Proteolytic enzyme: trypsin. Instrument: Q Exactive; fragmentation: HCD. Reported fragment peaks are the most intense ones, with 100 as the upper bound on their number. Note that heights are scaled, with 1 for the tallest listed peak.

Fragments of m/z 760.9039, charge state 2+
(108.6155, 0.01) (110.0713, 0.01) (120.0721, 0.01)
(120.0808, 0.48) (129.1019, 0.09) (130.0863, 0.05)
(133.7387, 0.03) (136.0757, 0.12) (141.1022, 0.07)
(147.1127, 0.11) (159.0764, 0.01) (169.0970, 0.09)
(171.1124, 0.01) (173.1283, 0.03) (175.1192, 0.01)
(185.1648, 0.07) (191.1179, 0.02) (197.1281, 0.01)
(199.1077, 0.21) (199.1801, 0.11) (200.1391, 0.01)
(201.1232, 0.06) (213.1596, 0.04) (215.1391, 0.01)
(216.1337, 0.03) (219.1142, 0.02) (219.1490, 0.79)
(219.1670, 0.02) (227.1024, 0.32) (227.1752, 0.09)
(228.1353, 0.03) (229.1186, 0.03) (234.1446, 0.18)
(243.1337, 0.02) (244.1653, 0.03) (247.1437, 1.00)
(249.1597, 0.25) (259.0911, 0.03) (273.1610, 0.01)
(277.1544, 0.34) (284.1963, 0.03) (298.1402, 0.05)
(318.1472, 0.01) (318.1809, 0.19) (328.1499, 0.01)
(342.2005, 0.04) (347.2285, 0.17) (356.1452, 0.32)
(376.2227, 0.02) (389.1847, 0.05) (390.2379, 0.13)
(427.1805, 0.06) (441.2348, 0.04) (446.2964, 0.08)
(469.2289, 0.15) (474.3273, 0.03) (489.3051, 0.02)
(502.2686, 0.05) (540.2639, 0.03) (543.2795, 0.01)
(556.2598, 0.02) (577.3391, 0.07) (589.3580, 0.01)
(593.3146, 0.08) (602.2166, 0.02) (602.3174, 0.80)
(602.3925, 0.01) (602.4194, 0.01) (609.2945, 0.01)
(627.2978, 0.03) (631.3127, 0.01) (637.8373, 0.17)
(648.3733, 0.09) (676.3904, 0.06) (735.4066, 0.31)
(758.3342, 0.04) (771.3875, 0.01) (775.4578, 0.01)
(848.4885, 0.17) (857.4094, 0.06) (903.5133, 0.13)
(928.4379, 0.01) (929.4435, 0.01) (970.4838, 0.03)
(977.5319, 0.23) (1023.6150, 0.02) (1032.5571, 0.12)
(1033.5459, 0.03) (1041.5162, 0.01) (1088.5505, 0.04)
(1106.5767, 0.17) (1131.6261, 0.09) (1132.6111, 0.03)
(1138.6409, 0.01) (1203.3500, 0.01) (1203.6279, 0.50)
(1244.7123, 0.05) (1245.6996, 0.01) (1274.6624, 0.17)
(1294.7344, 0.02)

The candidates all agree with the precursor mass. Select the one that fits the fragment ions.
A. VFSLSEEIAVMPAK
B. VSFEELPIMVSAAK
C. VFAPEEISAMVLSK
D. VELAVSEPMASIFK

The answer is C. Matching the b and y ions to the spectrum gives 4 for A, 2 for B, 16 for C and 3 for D.

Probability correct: 99%
Fragment assignments:
imm(F)	120.0808
y1-H2O+	129.1019
y1-NH3+	130.0863
int AP-CO	141.1022
y1+	147.1127
int SA	159.0764
int AP	169.0970
int IS-CO	173.1283
int VL-CO	185.1648
int FA-CO	191.1179
int PE-CO	199.1077
int IS	201.1232
int VL	213.1596
int EI-CO	215.1391
y2-H2O+	216.1337
int FA	219.1142
a2+	219.1490
int PE	227.1024
y2+	234.1446
int EI	243.1337
b2+	247.1437
int EE	259.0911
int APE	298.1402
b3+	318.1809
y3+	347.2285
int PEE	356.1452
int SAMV	389.1847
int APEE	427.1805
y4+	446.2964
int PEEI	469.2289
int PEEIS	556.2598
y5+	577.3391
y11-H2O++	593.3146
y11++	602.3174
int PEEISA	627.2978
y12++	637.8373
y6+	648.3733
y7+	735.4066
y8+	848.4885
y9+	977.5319
y10+	1106.5767
y11+	1203.6279
y12+	1274.6624
Further peaks fit a co-eluting peptide: IYLVEGAVSDLITK [z=2] - b2+ 277.1544, b3+ 390.2379, y4+ 474.3273, b4+ 489.3051, y5+ 589.3580, y6+ 676.3904, y7+ 775.4578, y9+ 903.5133, y10+ 1032.5571, y11+ 1131.6261, y12+ 1244.7123